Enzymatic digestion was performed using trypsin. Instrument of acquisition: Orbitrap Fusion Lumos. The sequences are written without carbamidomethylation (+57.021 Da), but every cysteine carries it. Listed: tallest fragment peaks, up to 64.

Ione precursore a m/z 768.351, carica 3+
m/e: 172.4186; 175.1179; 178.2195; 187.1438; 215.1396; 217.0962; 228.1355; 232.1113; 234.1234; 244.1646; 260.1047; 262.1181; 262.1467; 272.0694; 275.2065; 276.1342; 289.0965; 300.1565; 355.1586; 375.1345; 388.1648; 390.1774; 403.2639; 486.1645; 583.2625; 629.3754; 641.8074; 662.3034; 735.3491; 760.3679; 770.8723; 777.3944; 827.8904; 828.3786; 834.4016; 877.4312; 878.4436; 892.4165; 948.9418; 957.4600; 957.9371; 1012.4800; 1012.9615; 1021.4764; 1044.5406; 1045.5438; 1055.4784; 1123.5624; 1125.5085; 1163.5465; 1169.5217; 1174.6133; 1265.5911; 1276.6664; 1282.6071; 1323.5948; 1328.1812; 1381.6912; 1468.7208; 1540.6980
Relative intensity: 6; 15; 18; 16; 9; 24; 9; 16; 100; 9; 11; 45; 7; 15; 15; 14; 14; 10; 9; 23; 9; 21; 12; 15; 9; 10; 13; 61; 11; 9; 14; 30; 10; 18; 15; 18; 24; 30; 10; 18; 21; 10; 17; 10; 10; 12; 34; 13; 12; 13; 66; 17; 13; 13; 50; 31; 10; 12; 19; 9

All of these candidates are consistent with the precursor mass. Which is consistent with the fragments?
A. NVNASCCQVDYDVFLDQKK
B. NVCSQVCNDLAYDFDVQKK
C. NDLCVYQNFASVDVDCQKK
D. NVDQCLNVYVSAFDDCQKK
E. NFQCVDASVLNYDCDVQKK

NFQCVDASVLNYDCDVQKK, listed as E. Counting the matched b and y ions gives 2 for A, 2 for B, 4 for C, 2 for D and 15 for E.

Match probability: 99%
Peak annotations:
228.14 int LN
232.11 int CV-CO
234.12 a2
260.10 int CV
262.12 b2
275.21 y2
276.13 int FQ
289.10 int QC
375.13 int CVD
388.16 int QCV
390.18 b3
403.26 y3
641.81 y10 2+
760.37 y6-NH3
777.39 y6
827.89 y14 2+
877.43 y15 2+
892.42 y7
1012.96 y17-NH3 2+
1021.48 y17 2+
1055.48 y8
1169.52 y9
1265.59 y10-NH3
1282.61 y10
1381.69 y11
1468.72 y12